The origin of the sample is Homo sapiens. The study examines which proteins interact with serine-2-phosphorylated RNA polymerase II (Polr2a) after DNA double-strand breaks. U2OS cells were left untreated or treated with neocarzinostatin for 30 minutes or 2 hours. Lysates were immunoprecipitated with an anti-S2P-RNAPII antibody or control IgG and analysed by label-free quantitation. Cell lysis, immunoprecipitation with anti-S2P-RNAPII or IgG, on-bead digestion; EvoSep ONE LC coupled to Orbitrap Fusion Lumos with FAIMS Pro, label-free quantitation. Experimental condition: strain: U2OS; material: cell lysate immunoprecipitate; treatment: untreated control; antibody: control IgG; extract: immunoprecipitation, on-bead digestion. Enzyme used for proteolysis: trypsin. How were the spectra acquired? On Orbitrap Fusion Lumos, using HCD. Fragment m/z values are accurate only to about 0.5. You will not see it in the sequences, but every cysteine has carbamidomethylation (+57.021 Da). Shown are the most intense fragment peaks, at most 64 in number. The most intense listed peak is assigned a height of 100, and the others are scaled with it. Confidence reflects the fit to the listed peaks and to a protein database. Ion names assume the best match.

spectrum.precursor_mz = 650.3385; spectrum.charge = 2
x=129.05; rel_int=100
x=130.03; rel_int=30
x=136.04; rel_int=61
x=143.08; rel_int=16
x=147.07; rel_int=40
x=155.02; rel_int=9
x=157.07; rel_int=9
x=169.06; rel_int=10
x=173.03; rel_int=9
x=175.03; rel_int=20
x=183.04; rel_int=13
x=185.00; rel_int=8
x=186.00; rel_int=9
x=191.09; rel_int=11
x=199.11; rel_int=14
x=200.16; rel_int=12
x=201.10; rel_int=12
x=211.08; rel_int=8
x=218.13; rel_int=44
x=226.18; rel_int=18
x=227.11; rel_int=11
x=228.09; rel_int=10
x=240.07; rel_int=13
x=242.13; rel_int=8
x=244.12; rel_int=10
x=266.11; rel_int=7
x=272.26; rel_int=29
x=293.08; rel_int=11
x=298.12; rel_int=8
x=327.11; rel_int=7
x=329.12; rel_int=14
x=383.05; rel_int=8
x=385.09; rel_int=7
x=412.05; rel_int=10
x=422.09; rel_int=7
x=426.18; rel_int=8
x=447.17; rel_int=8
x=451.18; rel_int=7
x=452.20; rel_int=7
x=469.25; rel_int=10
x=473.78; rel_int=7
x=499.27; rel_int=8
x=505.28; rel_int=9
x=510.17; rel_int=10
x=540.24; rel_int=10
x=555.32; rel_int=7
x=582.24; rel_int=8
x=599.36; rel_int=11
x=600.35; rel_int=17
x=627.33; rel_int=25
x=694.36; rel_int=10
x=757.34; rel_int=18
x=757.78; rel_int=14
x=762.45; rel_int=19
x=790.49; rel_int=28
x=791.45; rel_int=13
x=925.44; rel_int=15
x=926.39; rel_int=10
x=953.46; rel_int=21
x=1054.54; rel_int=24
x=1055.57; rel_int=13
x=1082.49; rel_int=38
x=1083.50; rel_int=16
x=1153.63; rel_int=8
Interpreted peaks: y1 147.07, y2 218.13, y4 510.17, b2 228.09, b5 540.24, b6 627.33, b7 790.49, b8 953.46, b9 1082.49, b10 1153.63, y1-H2O 129.05, y3-H2O 329.12, b2-NH3 211.08, a6 599.36, a7 762.45, a8 925.44, y9-H2O or a9 1054.54, Y immonium 136.04, b7 13C 791.45, b9 13C 1083.50
Suggested sequence: ARALQSYYEAK
Probability: 0.99
Runners-up: none close
Mods: none
Formula: C58H90N16O18
Precursor error: +0.4 ppm
Bonds covered: 7 of 10
Precursor neutral mass: 1298.662 Da